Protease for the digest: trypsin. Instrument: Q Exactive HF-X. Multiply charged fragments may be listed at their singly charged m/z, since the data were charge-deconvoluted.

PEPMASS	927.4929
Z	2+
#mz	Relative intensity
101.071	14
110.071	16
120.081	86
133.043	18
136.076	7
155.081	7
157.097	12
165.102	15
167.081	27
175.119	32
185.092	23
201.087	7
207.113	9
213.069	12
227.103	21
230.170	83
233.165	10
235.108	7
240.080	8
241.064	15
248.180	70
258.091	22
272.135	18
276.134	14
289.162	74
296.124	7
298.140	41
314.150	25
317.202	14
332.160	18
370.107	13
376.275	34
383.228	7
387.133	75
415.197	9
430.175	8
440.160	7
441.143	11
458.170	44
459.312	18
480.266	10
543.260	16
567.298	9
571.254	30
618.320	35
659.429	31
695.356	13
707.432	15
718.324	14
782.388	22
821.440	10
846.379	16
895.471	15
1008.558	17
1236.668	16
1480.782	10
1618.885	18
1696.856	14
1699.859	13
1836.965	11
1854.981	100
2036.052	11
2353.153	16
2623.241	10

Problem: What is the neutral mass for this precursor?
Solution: Neutral mass: 1852.971 Da; formula: (m/z − 1.00728) × 2.

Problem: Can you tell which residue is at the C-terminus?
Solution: Arginine, R.

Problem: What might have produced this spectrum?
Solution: [TMT6plex]-SYSQSILLDLTDNR, secure

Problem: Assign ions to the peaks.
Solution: 101.071: imm Q; 136.076: imm Y; 175.119: y1+; 230.170: cleaved tag; 272.135: y2-NH3+; 289.162: y2+; 317.202: b1+; 480.266: b2+; 567.298: b3+; 618.320: y5+; 695.356: b4+; 782.388: b5+; 895.471: b6+; 1008.558: b7+; 1236.668: b9+

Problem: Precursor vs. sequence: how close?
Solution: Error in ppm: -1.1 (calculated m/z 927.4939).

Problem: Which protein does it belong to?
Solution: CD109 antigen (CD109, Q6YHK3), residues 859 to 872.

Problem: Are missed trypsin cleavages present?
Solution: Count: 0.

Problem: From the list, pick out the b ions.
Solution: b1, b2, b3, b4, b5, b6, b7 and b9.